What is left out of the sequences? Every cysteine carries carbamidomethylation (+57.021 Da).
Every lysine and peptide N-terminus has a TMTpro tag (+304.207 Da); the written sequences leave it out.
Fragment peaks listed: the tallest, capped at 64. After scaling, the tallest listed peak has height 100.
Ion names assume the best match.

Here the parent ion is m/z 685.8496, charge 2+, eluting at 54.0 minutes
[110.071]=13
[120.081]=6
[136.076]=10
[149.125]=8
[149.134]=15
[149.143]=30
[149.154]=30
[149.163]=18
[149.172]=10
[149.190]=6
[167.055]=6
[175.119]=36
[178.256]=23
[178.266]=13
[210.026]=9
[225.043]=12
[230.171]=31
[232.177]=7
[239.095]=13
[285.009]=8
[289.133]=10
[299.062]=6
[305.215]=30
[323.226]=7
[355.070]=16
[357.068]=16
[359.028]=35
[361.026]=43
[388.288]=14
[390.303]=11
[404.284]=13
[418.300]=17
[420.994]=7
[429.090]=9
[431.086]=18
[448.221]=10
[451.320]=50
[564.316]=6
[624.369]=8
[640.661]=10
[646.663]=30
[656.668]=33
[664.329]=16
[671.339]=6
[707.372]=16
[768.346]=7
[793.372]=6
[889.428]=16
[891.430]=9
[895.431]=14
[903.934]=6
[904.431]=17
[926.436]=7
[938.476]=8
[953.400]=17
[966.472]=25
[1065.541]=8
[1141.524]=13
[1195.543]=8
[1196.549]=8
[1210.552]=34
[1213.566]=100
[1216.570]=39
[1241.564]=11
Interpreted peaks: 175.119 y1, 664.329 y6, 793.372 y7, 953.400 y8, 418.300 b1, 707.372 b3, 895.431 b5, 966.472 b6, 1065.541 b7, 289.133 y2-NH3, 390.303 a1, 938.476 a6, 305.215 cleaved tag
Sequence: ICEMGAVMR
ID confidence: 0.99
Mods: only the fixed ones | Explained intensity: 19% | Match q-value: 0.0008 | Protein match: Suppressor of IKBKE 1 (Sike1, Q9CPR7) | Residues: 145-153 | Taxon: Mus musculus | Order not shown by the fragments: M4-G5

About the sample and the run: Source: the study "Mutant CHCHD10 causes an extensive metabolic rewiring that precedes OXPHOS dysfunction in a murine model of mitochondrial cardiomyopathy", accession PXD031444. Species sampled: Mus musculus. Sample conditions: material: heart. Protease for the digest: trypsin. Instrument used: Orbitrap Fusion Lumos. Fragmentation used: HCD.